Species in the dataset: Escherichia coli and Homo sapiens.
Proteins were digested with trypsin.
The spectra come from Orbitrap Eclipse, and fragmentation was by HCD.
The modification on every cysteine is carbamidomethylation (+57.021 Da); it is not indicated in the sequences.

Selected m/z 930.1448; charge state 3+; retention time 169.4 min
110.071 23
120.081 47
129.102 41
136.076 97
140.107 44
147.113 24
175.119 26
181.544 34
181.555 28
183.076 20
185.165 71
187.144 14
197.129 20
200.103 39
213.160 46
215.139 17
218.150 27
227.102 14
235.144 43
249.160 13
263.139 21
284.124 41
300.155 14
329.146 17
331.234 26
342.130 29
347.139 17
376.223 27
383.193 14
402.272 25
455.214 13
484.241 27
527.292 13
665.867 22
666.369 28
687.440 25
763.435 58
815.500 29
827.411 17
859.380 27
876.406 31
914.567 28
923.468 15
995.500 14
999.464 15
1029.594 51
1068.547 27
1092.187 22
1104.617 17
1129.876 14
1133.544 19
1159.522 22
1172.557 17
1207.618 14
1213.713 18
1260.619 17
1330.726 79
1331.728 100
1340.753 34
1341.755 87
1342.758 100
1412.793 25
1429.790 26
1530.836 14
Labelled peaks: 147.113 y1 +K; 218.150 y2 +A; 331.234 y3 +L; 402.272 y4 +A; 687.440 y7 +TAL; 815.500 y8 +Q; 914.567 y9 +V; 1029.594 y10 +D; 1213.713 y11 +K[Propionyl]; 1342.758 y12 +E; 1429.790 y13 +S; 1530.836 y14 +T; 876.406 b8; 1159.522 b11 +PAD; 129.102 y1-H2O; 859.380 b8-NH3; 284.124 int PAD; 383.193 int PADV; 484.241 int PADVT; 120.081 imm(F)
ID: LGNNCVFAPADVTSEK[Propionyl]DVQTALALAK (fairly high, 90%)
Monoisotopic mass: 2787.4113 Da; Intensity explained: 32%; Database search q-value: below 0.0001; Species: Homo sapiens; Stretches of unproven order: L1-A8, P9-D11, T20-L22